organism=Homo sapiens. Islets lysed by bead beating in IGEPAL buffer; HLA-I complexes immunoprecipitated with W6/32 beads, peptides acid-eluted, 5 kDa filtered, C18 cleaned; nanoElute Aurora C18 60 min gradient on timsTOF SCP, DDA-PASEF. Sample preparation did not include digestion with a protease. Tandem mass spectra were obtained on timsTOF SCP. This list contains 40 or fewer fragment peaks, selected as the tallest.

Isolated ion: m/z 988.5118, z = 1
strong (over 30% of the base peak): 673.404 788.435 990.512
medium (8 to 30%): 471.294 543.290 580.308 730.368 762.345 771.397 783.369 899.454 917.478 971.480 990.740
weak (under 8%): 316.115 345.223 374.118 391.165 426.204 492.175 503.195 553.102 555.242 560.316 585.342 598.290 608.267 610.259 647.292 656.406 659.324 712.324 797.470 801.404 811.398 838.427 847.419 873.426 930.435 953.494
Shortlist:
1. AEDLNTRVA (confidence 0.80)
2. AEDLKDRAA (confidence 0.20)
The fragments do not clearly separate these candidates.
Neutral mass: 987.505 Da
Peak assignments (first sequence): y3 345.22, y5 560.32, y6 673.40, y7 788.44, y8 917.48, b3 316.12, b8 899.45, y5-NH3 543.29, y7-NH3 771.40, b7-NH3 783.37, prec-NH3 971.48